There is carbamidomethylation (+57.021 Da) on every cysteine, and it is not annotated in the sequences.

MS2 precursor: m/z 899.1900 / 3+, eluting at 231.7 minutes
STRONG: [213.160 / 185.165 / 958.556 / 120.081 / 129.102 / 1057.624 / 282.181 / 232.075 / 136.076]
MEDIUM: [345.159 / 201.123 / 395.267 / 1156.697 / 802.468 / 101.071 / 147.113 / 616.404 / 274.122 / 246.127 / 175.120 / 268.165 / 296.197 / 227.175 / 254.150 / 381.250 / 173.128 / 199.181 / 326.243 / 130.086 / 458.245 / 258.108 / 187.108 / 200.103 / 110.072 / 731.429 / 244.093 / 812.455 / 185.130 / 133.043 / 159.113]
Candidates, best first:
1. VLLSVACILAQEQLVVGVADKDLLK selected as M+1 - 0.90
Elemental formula: C121H212N30O36S
Matched intensity: 77%
Cleavages seen: 9 of 24
Precursor neutral mass: 2694.548 Da (M+1 peak)
Order not shown by the fragments: V1-L2, S4-L14, G17-V18, K21-L24
Ions assigned:
101.071 → imm(Q)
129.102 → y1-18
130.086 → y1-17
133.043 → imm(C(cam))
147.113 → y1
159.113 → internal SV-28
173.128 → internal LS-28
185.130 → internal LA
185.165 → a2
187.108 → internal SV
199.181 → internal LL-28
200.103 → internal AQ
201.123 → internal LS
213.160 → b2
227.175 → internal LL
232.075 → internal AC
246.127 → internal CI-28
258.108 → internal QE
274.122 → internal CI
326.243 → b3
345.159 → internal ACI
395.267 → b4-18
458.245 → internal ACIL
616.404 → y5
731.429 → y6
802.468 → y7
958.556 → y9
1057.624 → y10
1156.697 → y11

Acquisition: Material from Homo sapiens was analysed. Sample details: material: peripheral blood mononuclear cells; treatment: inflammatory stimulation plus dexamethasone; extract: cytoplasmic proteins. Protease for the digest: trypsin. The fragmentation method was HCD.